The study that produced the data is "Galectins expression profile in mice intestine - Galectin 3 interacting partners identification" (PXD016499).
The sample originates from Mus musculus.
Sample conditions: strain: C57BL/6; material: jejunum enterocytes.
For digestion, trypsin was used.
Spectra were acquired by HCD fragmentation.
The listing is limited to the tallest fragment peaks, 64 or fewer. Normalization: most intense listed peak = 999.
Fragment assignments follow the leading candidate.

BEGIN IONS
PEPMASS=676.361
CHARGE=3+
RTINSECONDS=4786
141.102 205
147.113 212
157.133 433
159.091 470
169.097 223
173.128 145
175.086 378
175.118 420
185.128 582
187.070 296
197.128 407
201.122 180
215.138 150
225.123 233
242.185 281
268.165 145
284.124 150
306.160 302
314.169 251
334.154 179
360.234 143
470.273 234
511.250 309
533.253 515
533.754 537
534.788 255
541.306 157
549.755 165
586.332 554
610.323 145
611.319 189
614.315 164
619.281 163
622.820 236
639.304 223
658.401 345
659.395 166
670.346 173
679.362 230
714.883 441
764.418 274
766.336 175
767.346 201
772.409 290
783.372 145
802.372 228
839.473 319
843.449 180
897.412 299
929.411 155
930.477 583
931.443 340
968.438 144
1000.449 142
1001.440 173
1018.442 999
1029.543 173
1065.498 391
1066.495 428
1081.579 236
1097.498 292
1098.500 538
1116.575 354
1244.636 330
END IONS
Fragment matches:
y1 175.12
y2 360.23
y4 586.33
y5 772.41
y6 843.45
y7 930.48
y8 1029.54
y9 1116.58
y10 1244.64
y10++ 622.82
y11++ 679.36
y12++ 714.88
y13++ 764.42
b2 185.13
b3 314.17
b6 670.35
y10-NH3++ 614.32
a2 157.13
WVAI internal 470.27
imm W 159.09
Leading candidate: LAEWVAIQSVSAWPEK(+57.02)R
Match probability: 80%
Next best: LAEWVAIQSVSAWPE(+57.02)KR (confidence 10%)
Protein: Cytosolic non-specific dipeptidase (Cndp2, Q9D1A2) | Position in protein: 22-38 | Measured neutral mass: 2026.061 Da